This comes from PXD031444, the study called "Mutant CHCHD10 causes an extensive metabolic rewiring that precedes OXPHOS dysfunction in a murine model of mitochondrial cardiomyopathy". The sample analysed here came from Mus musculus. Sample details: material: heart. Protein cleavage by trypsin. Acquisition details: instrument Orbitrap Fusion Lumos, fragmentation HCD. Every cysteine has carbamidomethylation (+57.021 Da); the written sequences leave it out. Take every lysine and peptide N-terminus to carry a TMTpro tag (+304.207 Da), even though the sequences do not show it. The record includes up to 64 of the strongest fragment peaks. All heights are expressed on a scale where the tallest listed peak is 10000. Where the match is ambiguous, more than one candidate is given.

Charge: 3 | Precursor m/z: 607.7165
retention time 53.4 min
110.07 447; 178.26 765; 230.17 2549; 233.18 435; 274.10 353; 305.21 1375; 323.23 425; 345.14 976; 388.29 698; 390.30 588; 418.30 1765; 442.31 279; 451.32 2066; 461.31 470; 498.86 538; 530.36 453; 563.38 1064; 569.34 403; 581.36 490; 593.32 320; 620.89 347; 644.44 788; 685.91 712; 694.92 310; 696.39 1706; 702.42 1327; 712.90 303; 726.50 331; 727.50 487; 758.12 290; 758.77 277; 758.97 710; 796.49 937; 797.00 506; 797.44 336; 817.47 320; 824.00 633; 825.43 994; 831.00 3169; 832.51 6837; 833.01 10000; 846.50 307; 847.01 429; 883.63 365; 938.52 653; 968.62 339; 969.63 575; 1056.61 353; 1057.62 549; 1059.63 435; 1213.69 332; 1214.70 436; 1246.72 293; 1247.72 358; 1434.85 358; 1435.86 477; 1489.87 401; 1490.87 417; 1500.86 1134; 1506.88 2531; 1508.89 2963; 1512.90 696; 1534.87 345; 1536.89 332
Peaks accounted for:
305.21,cleaved tag
390.30,a1
418.30,b1
442.31,y2^2
451.32,y1
498.86,y3^2
563.38,y4^2
581.36,b2
620.89,y5^2
685.91,b6^2
696.39,b3
702.42,y6^2
825.43,b4
883.63,y2
938.52,b5
Rank 1: LYDEIKK
Conf.: almost certain
Other candidates: -
Elemental formula: C66[13C]21H144N12[15N]6O22; Theoretical neutral mass: 1820.1229 Da; Intensity explained: 23%; Bonds covered: 6 of 6; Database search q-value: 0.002; Cleavage: one end was not made by the enzyme; Residues the ladder does not order: none